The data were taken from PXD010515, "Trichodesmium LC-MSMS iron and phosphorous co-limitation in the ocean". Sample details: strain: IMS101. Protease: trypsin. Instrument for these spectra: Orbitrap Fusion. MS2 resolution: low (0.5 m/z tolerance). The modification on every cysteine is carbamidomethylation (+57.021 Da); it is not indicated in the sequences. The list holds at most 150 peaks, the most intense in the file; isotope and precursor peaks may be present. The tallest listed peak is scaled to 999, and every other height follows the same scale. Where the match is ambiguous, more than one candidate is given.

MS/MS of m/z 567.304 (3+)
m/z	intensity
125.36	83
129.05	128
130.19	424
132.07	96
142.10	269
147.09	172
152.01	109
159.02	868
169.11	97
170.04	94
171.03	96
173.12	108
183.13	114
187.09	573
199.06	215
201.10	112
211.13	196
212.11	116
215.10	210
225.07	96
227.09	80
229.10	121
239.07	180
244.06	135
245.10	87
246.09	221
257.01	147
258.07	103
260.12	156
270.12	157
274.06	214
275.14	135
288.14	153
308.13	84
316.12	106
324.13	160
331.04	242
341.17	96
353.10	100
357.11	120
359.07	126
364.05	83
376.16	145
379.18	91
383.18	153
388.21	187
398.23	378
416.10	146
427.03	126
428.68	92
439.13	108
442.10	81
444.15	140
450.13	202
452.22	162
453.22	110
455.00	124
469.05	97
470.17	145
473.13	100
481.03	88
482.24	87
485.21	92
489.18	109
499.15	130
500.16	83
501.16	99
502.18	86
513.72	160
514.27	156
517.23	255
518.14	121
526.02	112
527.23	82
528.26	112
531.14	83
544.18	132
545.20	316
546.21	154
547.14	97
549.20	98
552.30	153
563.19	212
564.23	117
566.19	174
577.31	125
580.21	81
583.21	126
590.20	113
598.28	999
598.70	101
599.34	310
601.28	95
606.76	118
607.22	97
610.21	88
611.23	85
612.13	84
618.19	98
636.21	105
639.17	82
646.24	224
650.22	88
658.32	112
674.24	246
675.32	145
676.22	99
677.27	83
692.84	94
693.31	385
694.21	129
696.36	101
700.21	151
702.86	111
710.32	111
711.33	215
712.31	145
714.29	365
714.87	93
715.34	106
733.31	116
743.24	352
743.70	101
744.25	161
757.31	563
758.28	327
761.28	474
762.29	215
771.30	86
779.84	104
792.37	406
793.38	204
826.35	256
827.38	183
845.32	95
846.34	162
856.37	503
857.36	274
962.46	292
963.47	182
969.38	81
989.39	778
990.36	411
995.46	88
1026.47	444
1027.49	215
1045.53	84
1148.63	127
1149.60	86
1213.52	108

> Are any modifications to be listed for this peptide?
Yes, record oxidation on M12.

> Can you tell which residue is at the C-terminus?
Lysine [K].

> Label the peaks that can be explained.
y1 +K = 147.09 | y2 +V = 246.09 | y4 +M[Oxidation]G = 450.13 | y5 +L = 563.19 | y6 +H = 700.21 | y7 +G = 757.31 | y7 2+ = 379.18 | y8 +V = 856.37 | y8 2+ = 428.68 | y9 +I = 969.38 | y9 2+ = 485.21 | y10 +G = 1026.47 | y10 2+ = 513.72 | y11 2+ +W = 606.76 | y13 2+ +WS = 743.24 | b2 +LT = 215.10 | b5 +WSW = 674.24 | y5-H2O = 545.20 | a2 = 187.09 | immonium W = 159.02 | y5-H2O M+1 = 546.21 | y7 M+1 = 758.28 | y8 M+1 = 857.36 | y10 M+1 = 1027.49

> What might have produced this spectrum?
LTWSWGIVGHLM[Oxidation]GVK (0.99)

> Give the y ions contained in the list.
y1, y2, y4, y5, y6, y7, y8, y9, y10, y11 and y13.

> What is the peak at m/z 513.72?
m/z 513.72 = y10 2+; the last 10 residues (GIVGHLMGVK), charge 2+.

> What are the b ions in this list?
b2 and b5.

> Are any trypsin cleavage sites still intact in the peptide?
No site was missed.